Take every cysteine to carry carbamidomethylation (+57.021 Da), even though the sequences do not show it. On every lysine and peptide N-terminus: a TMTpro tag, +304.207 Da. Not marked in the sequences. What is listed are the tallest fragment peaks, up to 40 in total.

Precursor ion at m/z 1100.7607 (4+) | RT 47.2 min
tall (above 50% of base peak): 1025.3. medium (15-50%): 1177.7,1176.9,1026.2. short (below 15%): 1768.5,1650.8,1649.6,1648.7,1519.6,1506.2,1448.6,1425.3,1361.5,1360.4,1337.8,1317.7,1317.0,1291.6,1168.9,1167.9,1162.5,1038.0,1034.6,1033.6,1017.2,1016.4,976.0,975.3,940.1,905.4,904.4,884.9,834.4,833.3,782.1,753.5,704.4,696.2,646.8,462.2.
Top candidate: AKQEPEVN(+0.98)GGSGDAVPSGNEVSENM(+15.99)EEEAENQAESR (80%) / AKQ(+0.98)EPEVNGGSGDAVPSGNEVSENM(+15.99)EEEAENQAESR (10%)
The site of the modification is ambiguous.
Measured neutral mass: 4399.014 Da
Explained peaks (top candidate):
  462.2 y4
  704.4 y6
  833.3 y7
  904.4 y8
  1033.6 y9
  1162.5 y10
  1291.6 y11
  1768.5 y15
  884.9 y15^2
  1176.9 y21^2
  696.2 b7^2
  753.5 b8^2
  940.1 b13^2
  976.0 b14^2
  1025.3 b15^2
  1317.0 b21^2
  834.4 y7+i
  905.4 y8+i
  1034.6 y9+i

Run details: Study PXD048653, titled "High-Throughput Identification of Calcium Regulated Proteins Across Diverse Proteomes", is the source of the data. The biological material was derived from Homo sapiens. Proteome integral solubility alteration (PISA) thermal stability assays were used to find proteins whose thermostability changes with calcium, across human cell lysate, yeast lysate and mouse mitochondria. In these runs, HEK293T lysates treated with EGTA, calcium, magnesium or calcium plus magnesium were heated over a 42-62 °C gradient, and the soluble fractions were TMTpro-multiplexed and fractionated. Recorded for this sample: strain: HEK293T; material: cell lysate, soluble fraction after heating; treatment: thermal gradient 42-62 °C (PISA); fraction: 3. Digestion enzyme: trypsin. The instrument was Orbitrap Eclipse, and the fragmentation method was CID. Fragment m/z values are accurate only to about 0.5.